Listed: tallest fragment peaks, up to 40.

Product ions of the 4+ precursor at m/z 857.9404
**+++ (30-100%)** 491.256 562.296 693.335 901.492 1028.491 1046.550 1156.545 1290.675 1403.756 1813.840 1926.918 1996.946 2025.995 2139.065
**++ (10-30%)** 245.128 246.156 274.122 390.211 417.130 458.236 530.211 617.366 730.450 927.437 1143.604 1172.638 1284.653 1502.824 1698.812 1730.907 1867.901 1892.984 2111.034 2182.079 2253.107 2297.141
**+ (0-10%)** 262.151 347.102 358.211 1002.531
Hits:
* KFVLELGGSDPFIVLDDADLKQTAYMATQSR (very high)
Modified residues: none
Calculated mass: 3427.7334 Da
Error: -0.3 ppm
Bonds covered: 17 of 30
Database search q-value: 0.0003
Observed mass: 3427.732 Da
Ions assigned:
262.151 → y2
390.211 → y3
491.256 → y4
562.296 → y5
693.335 → y6
927.437 → y8
1028.491 → y9
1156.545 → y10
1698.812 → y15
1813.840 → y16
1926.918 → y17
2025.995 → y18
2139.065 → y19
617.366 → b5
730.450 → b6
1046.550 → b10
1143.604 → b11
1290.675 → b12
1403.756 → b13
1502.824 → b14
245.128 → y2-NH3
358.211 → b3-NH3

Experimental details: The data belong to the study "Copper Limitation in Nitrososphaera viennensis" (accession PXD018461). Origin (species): Nitrososphaera viennensis EN76. The sample was digested using trypsin. Run on Q Exactive Plus. The software merged each recognised isotope cluster into one peak at charge 1.